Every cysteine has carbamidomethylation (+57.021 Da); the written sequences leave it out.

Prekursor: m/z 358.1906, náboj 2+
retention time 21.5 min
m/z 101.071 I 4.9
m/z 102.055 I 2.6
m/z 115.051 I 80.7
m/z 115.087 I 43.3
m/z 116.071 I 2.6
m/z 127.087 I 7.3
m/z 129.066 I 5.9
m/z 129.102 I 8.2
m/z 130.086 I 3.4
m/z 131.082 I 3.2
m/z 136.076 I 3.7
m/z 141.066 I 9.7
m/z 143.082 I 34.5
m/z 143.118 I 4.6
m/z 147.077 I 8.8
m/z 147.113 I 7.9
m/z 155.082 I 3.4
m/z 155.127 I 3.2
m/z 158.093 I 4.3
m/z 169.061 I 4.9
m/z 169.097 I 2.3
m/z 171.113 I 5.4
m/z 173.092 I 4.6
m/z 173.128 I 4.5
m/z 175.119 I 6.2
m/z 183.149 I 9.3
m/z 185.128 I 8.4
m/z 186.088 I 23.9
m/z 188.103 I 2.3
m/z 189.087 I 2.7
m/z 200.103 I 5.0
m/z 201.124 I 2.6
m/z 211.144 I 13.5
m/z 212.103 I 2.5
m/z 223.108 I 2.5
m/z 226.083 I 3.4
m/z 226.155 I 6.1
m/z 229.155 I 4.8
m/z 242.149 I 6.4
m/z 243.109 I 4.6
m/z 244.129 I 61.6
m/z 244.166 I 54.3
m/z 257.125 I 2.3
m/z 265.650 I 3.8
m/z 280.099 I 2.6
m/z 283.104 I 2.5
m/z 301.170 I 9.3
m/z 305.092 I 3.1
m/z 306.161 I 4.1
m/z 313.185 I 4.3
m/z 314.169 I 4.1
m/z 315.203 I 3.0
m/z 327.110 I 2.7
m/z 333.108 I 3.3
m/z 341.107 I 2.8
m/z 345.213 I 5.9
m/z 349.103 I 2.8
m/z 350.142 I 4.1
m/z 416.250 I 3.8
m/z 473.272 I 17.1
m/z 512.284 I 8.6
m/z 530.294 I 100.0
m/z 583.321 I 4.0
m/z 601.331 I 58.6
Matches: {"(+43.01)-AAGGATPK": "99%"}
Calculated mass: 714.3661 Da; Share of listed intensity explained: 58%; Backbone bonds with an ion: 7 of 7; Taxon: Homo sapiens
Ions assigned:
m/z 101.071 I 4.9 (internal-AG-CO)
m/z 102.055 I 2.6 (?)
m/z 115.051 I 80.7 (b1)
m/z 115.087 I 43.3 (?)
m/z 116.071 I 2.6 (?)
m/z 127.087 I 7.3 (?)
m/z 129.066 I 5.9 (internal-AG)
m/z 129.102 I 8.2 (y1-H2O)
m/z 130.086 I 3.4 (y1-NH3)
m/z 131.082 I 3.2 (?)
m/z 136.076 I 3.7 (?)
m/z 141.066 I 9.7 (?)
m/z 143.082 I 34.5 (?)
m/z 143.118 I 4.6 (?)
m/z 147.077 I 8.8 (?)
m/z 147.113 I 7.9 (y1)
m/z 155.082 I 3.4 (internal-AT-H2O)
m/z 155.127 I 3.2 (?)
m/z 158.093 I 4.3 (a2)
m/z 169.061 I 4.9 (?)
m/z 169.097 I 2.3 (?)
m/z 171.113 I 5.4 (?)
m/z 173.092 I 4.6 (internal-AT)
m/z 173.128 I 4.5 (?)
m/z 175.119 I 6.2 (?)
m/z 183.149 I 9.3 (?)
m/z 185.128 I 8.4 (?)
m/z 186.088 I 23.9 (b2)
m/z 188.103 I 2.3 (?)
m/z 189.087 I 2.7 (?)
m/z 200.103 I 5.0 (?)
m/z 201.124 I 2.6 (?)
m/z 211.144 I 13.5 (?)
m/z 212.103 I 2.5 (?)
m/z 223.108 I 2.5 (?)
m/z 226.083 I 3.4 (?)
m/z 226.155 I 6.1 (y2-H2O)
m/z 229.155 I 4.8 (?)
m/z 242.149 I 6.4 (?)
m/z 243.109 I 4.6 (b3)
m/z 244.129 I 61.6 (?)
m/z 244.166 I 54.3 (y2)
m/z 257.125 I 2.3 (internal-AGGA)
m/z 265.650 I 3.8 (y6²⁺)
m/z 280.099 I 2.6 (?)
m/z 283.104 I 2.5 (?)
m/z 301.170 I 9.3 (y7²⁺)
m/z 305.092 I 3.1 (?)
m/z 306.161 I 4.1 (?)
m/z 313.185 I 4.3 (?)
m/z 314.169 I 4.1 (?)
m/z 315.203 I 3.0 (?)
m/z 327.110 I 2.7 (?)
m/z 333.108 I 3.3 (?)
m/z 341.107 I 2.8 (?)
m/z 345.213 I 5.9 (y3)
m/z 349.103 I 2.8 (?)
m/z 350.142 I 4.1 (?)
m/z 416.250 I 3.8 (y4)
m/z 473.272 I 17.1 (y5)
m/z 512.284 I 8.6 (y6-H2O)
m/z 530.294 I 100.0 (y6)
m/z 583.321 I 4.0 (y7-H2O)
m/z 601.331 I 58.6 (y7)

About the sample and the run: Biological source: Homo sapiens. The sample: material: cells; strain: 143B.TK- and its rho0 derivative (mixed); method: SILAC labelling, Q Exactive; silac mix: rho0 cells versus parental 143B.TK- cells. The peptides come from proteins digested with trypsin. Which fragmentation method? HCD.